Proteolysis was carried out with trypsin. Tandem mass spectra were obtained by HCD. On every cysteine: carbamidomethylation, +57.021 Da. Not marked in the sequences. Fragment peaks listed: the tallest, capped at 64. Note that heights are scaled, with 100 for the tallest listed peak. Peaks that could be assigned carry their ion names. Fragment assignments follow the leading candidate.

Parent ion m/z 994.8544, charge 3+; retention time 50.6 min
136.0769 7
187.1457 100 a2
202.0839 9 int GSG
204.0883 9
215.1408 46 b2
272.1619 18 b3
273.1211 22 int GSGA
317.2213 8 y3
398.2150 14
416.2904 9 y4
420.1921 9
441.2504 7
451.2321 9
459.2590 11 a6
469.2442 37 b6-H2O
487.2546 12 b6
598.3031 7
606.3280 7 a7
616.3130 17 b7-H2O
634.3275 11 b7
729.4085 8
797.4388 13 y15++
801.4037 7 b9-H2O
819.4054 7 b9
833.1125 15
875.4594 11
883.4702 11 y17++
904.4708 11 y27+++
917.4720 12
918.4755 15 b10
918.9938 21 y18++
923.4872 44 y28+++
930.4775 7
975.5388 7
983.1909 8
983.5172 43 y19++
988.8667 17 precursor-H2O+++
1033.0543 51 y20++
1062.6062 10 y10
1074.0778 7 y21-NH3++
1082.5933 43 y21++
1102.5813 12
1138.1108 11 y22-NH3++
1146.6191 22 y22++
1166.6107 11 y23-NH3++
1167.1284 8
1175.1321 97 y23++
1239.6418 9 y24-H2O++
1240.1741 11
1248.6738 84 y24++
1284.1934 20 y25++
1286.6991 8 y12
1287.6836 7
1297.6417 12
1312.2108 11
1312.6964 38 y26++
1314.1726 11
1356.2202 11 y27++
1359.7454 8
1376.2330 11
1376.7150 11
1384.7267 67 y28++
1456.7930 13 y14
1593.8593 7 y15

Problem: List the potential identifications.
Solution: TLGSGAFGQVVEATAHGLSHSQATMKVAVK
Certainty: 99%